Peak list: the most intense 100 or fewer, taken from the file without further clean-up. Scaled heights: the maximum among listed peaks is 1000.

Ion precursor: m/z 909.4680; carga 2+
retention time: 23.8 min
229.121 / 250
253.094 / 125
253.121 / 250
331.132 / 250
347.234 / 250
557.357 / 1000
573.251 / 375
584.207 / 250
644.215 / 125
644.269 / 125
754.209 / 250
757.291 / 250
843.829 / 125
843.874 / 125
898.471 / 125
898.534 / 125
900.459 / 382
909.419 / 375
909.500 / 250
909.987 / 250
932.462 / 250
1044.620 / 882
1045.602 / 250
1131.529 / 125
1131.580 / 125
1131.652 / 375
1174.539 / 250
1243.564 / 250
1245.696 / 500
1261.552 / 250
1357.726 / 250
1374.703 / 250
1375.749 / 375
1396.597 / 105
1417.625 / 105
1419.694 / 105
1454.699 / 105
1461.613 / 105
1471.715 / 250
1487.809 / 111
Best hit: SQDIENSPYQVPLSIK (high)
Formula: C80H128N20O28
Calculated monoisotopic mass: 1816.9207 Da
Precursor error: +0.4 ppm
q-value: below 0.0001
Observed mass: 1816.921 Da
Residues the ladder does not order: S1-D3, P8-V11, P12-L13, S14-K16
Matched peaks:
  557.357 y5
  1044.620 y9
  1245.696 y11
  900.459 parent-H2O^2
  573.251 b5
  1131.652 y10
  331.132 b3
  347.234 y3
  757.291 b7-NH3
  1243.564 b11-H2O
  1261.552 b11
  1357.726 y12-NH3
  1374.703 y12
  1471.715 b13
  1487.809 y13
  1454.699 b13-NH3

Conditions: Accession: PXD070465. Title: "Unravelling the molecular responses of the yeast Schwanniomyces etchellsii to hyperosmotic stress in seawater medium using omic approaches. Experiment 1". Schwanniomyces etchellsii was grown in freshwater-based (YPD) or seawater-based (SW-YPD) medium and sampled at different growth stages. Proteomes were compared to find molecular features behind its halotolerance. Recorded for this sample: organism: Schwanniomyces etchellsii; strain: CECT 11406; material: yeast cells. Enzyme: trypsin. The instrument in this experiment was TripleTOF 6600+.